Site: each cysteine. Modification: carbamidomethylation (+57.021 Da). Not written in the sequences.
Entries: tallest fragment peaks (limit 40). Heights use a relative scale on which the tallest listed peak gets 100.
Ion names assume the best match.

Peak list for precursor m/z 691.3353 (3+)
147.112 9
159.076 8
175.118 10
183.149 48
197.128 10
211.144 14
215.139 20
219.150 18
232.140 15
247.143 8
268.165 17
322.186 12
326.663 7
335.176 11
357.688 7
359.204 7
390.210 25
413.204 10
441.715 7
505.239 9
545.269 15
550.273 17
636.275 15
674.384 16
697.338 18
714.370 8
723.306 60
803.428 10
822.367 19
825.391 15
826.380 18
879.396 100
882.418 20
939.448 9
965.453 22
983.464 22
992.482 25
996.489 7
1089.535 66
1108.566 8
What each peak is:
y1: 175.118
y3: 390.210
y4: 505.239
y5: 636.275
y6: 723.306
y7: 822.367
y8: 879.396
y9: 992.482
y10: 1089.535
y10++: 545.269
b3: 322.186
b6: 550.273
b7: 697.338
b8: 825.391
b8++: 413.204
b9: 882.418
b9++: 441.715
b10: 983.464
b10-H2O: 965.453
GT internal: 159.076
PI-CO internal: 183.149
PI internal: 211.144
PIG internal: 268.165
Rank 1: ALHGGNFQGTPIGVSMDNTR
Probability correct: 0.99
Other possibilities: none
PTMs: none
Elemental formula: C87H138N28O29S
Calculated mass: 2070.9905 Da
Backbone bonds with an ion: 14 of 19

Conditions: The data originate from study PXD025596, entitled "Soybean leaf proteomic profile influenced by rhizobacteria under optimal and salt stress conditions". Species sampled: Glycine max. Recorded for this sample: material: leaf; setting: growth chamber, vermiculite; time: 28 days after planting. Proteins were proteolysed with trypsin. Acquisition was done on Q Exactive HF.